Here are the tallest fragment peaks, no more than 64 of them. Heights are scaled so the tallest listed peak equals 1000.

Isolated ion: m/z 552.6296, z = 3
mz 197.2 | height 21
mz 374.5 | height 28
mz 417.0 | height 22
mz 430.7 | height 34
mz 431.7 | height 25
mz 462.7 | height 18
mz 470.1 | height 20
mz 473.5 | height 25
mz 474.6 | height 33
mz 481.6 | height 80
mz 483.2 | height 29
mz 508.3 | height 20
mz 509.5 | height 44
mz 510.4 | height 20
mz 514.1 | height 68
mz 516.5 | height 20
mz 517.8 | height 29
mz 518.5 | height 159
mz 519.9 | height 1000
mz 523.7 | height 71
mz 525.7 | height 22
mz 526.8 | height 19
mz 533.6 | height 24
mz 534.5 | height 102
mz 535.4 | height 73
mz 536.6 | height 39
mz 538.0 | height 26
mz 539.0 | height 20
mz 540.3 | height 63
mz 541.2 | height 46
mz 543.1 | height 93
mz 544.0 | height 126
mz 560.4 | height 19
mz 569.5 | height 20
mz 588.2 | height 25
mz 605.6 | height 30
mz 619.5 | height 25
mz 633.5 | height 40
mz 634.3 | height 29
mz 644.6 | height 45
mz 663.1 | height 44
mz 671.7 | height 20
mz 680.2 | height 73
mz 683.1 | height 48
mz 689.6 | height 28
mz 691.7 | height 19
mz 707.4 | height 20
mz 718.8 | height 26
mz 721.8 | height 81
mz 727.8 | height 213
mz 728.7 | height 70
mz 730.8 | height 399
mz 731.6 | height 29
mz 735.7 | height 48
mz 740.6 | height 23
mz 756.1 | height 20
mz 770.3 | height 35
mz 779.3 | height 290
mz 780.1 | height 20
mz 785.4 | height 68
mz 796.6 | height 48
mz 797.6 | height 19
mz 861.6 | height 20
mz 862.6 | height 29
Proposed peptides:
#1 VPTAIHQLYLD[Carbamidomethyl]SNK, likely, 65%
Neutral mass: 1654.867 Da
Marked peaks: 730.8 y12++, 779.3 y13++, 721.8 y12-H2O++, 481.6 y12-H2O+++, 680.2 y11++, 796.6 y6, 644.6 y10++, 633.5 y5, 374.5 b7++, 588.2 y9++, 619.5 b6, 197.2 b2, 797.6 y6 isotope

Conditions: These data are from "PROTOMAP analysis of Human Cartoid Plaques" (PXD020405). In terms of species, the sample is from Homo sapiens. Sample details: material: carotid atherosclerotic plaque tissue; clinical group: carotid atherosclerosis; method: SDS-PAGE in-gel tryptic digest, label-free LC-MS/MS; fraction: gel band 10. Proteins were proteolysed with trypsin. Fragmentation technique: CID. Fragments were measured at unit resolution, so match them within 0.5 m/z.